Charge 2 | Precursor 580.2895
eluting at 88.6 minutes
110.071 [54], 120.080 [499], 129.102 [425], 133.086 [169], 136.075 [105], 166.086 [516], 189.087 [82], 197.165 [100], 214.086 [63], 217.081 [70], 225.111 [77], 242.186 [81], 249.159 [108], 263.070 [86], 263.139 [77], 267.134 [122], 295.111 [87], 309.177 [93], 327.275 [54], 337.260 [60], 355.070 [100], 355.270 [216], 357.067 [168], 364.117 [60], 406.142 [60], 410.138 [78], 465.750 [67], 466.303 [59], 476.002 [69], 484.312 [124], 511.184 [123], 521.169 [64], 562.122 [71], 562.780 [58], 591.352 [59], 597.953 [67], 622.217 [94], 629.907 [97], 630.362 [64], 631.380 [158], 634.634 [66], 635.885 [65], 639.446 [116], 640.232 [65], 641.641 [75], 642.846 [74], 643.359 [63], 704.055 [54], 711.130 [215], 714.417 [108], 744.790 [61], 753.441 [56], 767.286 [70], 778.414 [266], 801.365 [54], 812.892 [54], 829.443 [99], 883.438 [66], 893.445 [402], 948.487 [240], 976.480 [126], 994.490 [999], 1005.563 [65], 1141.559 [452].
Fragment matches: 166.086 [y1], 267.134 [y2], 242.186 [b2], 355.270 [b3], 484.312 [b4], 631.380 [b5], 778.414 [b6], 893.445 [b7], 994.490 [b8], 511.184 [y4-H2O], 337.260 [b3-H2O], 466.303 [b4-H2O], 714.417 [b6-CH4SO], 829.443 [b7-CH4SO], 976.480 [b8-H2O], 327.275 [a3], 189.087 [internal DT-CO], 217.081 [internal DT], 263.070 [internal M[+15.9949]D], 295.111 [internal FM[+15.9949]], 364.117 [internal M[+15.9949]DT], 410.138 [internal FM[+15.9949]D], 120.080 [F immonium]
ID: KLIEFM[+15.9949]DTF
Match confidence: 99%
Modified residues: oxidation on M6 | Elemental formula: C54H82N10O16S | Theoretical neutral mass: 1158.5631 Da | Mass error: +1.2 ppm | Explained intensity: 51% | Protein match: Very long chain fatty acid elongase 5 (ELOVL5, Q9NYP7) | Protein positions: 120-128 | Species: Homo sapiens

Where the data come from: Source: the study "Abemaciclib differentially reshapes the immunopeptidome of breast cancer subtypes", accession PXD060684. This sample is of Homo sapiens origin. Experimental condition: strain: CAMA-1; material: cell line; health: breast adenocarcinoma (HR+); treatment: abemaciclib. The peptides went into the measurement without being digested by a protease. The instrument in this experiment was LTQ FT.